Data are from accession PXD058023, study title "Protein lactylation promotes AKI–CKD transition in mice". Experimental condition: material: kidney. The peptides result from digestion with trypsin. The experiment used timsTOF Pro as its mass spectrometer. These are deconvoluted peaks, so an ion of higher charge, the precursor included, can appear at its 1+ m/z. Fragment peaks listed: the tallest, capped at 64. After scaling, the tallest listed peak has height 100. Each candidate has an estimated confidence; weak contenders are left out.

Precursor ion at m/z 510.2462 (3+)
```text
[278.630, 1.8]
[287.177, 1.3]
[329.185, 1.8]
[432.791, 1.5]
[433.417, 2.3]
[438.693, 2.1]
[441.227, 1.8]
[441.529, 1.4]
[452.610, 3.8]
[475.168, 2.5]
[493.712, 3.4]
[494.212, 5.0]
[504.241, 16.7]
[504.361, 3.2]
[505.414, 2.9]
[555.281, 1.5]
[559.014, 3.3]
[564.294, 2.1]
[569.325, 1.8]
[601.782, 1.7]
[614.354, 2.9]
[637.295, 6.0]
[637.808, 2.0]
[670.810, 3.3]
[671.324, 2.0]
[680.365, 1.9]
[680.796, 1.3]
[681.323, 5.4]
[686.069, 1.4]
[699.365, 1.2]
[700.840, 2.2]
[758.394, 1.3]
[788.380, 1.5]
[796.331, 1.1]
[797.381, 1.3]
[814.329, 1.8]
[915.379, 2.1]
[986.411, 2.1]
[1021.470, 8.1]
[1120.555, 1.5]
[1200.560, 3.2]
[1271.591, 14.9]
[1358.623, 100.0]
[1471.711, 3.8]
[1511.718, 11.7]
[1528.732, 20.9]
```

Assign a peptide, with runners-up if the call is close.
{"GLSAK[+86.0368]ATEEDHER": 0.90}

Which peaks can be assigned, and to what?
1358.623 = y11; 1528.732 = prec; 504.241 = prec-H2O^3; 1271.591 = y10; 1471.711 = y12; 493.712 = y8^2; 670.810 = y11-H2O^2; 1200.560 = y9; 614.354 = b6; 475.168 = int(TEED); 915.379 = y7; 986.411 = y8; 814.329 = y6; 278.630 = y4^2; 441.227 = y3; 329.185 = b4; 796.331 = y6-H2O

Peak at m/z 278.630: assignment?
The identity of the m/z 278.630 peak is y4^2: the last 4 residues (DHER), charge 2+.

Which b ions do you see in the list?
b4 and b6.

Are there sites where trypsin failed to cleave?
No missed sites.